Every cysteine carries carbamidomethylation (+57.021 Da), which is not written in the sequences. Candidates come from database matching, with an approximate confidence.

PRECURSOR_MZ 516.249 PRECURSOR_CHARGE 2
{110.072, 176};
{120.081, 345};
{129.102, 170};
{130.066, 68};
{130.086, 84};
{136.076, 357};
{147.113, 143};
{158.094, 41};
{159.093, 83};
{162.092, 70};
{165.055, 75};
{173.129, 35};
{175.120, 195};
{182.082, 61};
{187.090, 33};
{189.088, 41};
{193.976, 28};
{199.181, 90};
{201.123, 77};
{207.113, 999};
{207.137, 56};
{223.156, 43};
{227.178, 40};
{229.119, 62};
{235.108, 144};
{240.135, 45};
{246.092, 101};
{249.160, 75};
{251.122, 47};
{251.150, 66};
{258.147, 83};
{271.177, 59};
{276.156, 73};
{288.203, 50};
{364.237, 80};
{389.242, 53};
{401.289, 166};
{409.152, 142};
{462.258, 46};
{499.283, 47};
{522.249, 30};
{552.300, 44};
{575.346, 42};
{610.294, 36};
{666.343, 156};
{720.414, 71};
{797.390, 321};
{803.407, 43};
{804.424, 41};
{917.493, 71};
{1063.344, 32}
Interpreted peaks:
ion	m/z
y1	147.113
y2	276.156
y3	389.242
y4	552.300
y5	666.343
y6	797.390
b2	235.108
y1-H2O	129.102
y1-NH3	130.086
y2-H2O	258.147
a2	207.113
int MN	246.092
int MNY	409.152
immonium F	120.081
immonium Y	136.076
Sequence: SFMNYLEK
Posterior probability: 0.99
Mods: none | Molecular formula: C47H70N10O14S | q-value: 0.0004 | Observed mass: 1030.483 Da | Order not shown by the fragments: S1-F2

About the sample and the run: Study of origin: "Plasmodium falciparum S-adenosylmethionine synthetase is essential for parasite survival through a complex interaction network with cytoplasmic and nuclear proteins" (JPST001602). The peptides result from digestion with trypsin. The fragmentation method was HCD.